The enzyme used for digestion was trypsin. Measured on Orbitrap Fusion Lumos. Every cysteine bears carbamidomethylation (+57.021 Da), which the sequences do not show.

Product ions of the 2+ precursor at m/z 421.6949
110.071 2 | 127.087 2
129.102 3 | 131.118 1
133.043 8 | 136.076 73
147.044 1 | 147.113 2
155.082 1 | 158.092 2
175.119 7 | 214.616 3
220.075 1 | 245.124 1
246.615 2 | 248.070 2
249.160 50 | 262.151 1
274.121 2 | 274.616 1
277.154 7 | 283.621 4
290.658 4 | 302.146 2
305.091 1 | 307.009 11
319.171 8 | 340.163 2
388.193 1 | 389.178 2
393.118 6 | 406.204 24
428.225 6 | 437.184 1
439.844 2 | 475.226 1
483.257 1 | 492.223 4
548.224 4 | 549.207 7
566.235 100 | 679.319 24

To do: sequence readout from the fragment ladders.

From precursor m/z 421.6949 and charge 2+, the neutral mass comes to 841.375 Da.

y series | from C-terminus | start H2O + H+ (19.018):
y1 175.119: +156.101 = R
y2 262.151: +87.032 = S
y3 319.171: +57.020 = G
y4 406.204: +87.033 = S
y5 566.235: +160.031 = C(+57.02)
y6 679.319: +113.084 = L/I
MH+ - last y ion: 163.06 = Y

Here is the b series, read from the N-terminus and starting from a proton (1.007):
b2 277.154: +276.147 = a mass that would fit L/I + Y
b3 437.184: +160.030 = C(+57.02)

The matched peptide reads YLCSGSR and has a calculated mass of 841.375 Da. Caveat: nothing in these steps tells L from I.

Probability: 99%
Peak assignments: y1 +R (175.119); y2 +S (262.151); y3 +G (319.171); y4 +S (406.204); y5 +C (566.235); y5 2+ (283.621); y6 +L (679.319); y6 2+ (340.163); b2 +YL (277.154); b3 +C (437.184); y1-NH3 (158.092); y2-NH3 (245.124); y3-NH3 (302.146); y4-H2O (388.193); y4-NH3 (389.178); y5-H2O (548.224); y5-NH3 (549.207); y5-H2O 2+ (274.616); a2 (249.160); int. CS-CO (220.075); int. CS (248.070); int. LC (274.121); int. CSG (305.091); imm(C(cam)) (133.043); imm(Y) (136.076)